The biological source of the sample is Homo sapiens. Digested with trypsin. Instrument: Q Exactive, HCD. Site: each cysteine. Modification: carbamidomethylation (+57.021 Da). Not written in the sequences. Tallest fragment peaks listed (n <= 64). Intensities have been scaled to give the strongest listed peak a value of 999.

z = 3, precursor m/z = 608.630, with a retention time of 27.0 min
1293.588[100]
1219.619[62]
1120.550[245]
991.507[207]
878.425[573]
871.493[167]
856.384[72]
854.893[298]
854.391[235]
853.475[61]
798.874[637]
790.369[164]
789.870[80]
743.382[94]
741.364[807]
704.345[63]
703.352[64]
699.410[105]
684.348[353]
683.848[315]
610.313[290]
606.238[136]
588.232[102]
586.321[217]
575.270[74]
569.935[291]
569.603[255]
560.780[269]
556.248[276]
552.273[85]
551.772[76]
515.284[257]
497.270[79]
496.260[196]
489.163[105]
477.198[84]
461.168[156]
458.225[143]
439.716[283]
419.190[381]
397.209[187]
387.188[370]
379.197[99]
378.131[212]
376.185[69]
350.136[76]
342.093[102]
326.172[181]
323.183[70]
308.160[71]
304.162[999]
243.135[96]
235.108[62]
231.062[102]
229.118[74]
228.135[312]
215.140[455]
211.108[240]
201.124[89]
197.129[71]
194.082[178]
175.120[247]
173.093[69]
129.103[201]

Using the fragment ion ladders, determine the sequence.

The neutral mass calculated from the precursor m/z 608.630 and charge 3+ is 1822.868 Da.

y series, C-terminal residue first, counted from water plus a proton (19.018):
y1 175.120: +156.102 = R
y2 304.162: +129.042 = E
y3 419.190: +115.028 = maybe D
y4 556.248: +137.058 = H
y5 684.348: +128.100 = K
y6 741.364: +57.016 = G
y7 878.425: +137.061 = H
y8 991.507: +113.082 = L/I
y9 1120.550: +129.043 = E
y10 1219.619: +99.069 = V
Intact peptide (MH+) less the final y ion: 604.26 = residues left unassigned

These steps get as far as {604.26}VELHGKH{115.028}ER, leaving the gaps open. L stands for leucine or isoleucine, which have the same mass.

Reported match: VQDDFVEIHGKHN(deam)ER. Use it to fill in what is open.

VQDDF accounts for the 604.26 gap (calc. 604.249).
N(deam) accounts for the 115.028 gap (calc. 115.027).
Its calculated mass is 1822.860 Da, and the precursor gives 1822.868.

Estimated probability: 99%
Peak annotations:
* 175.12 = y1
* 201.12 = internal VE-28
* 211.11 = b2-17
* 215.14 = internal EI-28
* 228.14 = b2
* 229.12 = internal VE
* 231.06 = internal DD
* 243.14 = internal EI
* 304.16 = y2
* 323.18 = internal HGK
* 376.19 = internal FVE
* 378.13 = internal DDF
* 419.19 = y3
* 439.72 = y7^2
* 477.20 = internal DDFV
* 496.26 = y8^2
* 551.77 = y9-18^2
* 552.27 = y9-18^2 M+1
* 556.25 = y4
* 560.78 = y9^2
* 588.23 = b5-17
* 610.31 = y10^2
* 683.85 = y11^2
* 684.35 = y5
* 703.35 = b12^2
* 741.36 = y6
* 789.87 = y13-18^2
* 790.37 = y13-17^2
* 798.87 = y13^2
* 854.39 = y14-17^2
* 854.89 = y14-17^2 M+1
* 878.43 = y7
* 991.51 = y8
* 1120.55 = y9
* 1219.62 = y10